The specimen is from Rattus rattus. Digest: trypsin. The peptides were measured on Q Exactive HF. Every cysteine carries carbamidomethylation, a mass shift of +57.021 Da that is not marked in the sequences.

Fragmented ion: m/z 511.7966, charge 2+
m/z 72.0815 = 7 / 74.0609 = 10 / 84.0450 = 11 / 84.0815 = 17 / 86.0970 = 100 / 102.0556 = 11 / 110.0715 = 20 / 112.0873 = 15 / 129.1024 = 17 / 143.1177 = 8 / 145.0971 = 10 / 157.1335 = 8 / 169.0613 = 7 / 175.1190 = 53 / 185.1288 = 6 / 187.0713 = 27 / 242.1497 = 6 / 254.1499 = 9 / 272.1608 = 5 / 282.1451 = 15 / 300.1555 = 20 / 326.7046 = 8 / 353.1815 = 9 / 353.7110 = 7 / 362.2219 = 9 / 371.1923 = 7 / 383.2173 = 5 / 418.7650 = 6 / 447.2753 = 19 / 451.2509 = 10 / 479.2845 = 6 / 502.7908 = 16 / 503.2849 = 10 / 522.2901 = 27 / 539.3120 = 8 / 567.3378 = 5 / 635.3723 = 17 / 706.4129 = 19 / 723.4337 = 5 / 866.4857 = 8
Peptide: EGIAIAHRR
Probability correct: 99%
Calculated monoisotopic mass: 1021.5781 Da
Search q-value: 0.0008
From protein: Matrix extracellular phosphoglycoprotein (Mepe, Q9ES02)
Location: 377-385
Fragment assignments: {"84.05": "imm(E-H2O)", "86.10": "imm(L/I)", "102.06": "a(1)", "110.07": "imm(H)", "112.09": "imm(R-NH3)", "157.13": "internal-IA-CO", "169.06": "b(2)-H2O", "175.12": "y(1)", "185.13": "internal-IA", "187.07": "b(2)", "242.15": "internal-GIA", "272.16": "a(3)", "282.15": "b(3)-H2O", "300.16": "b(3)", "326.70": "y(5) 2+", "353.18": "b(4)-H2O", "353.71": "y(6)-NH3 2+", "362.22": "y(6) 2+", "371.19": "b(4)", "418.77": "y(7) 2+", "447.28": "y(8) 2+", "451.25": "y(3)-NH3", "502.79": "precursor-H2O 2+", "503.28": "precursor-NH3 2+", "522.29": "y(4)-NH3", "539.31": "y(4)", "635.37": "y(5)-NH3", "706.41": "y(6)-NH3", "723.43": "y(6)"}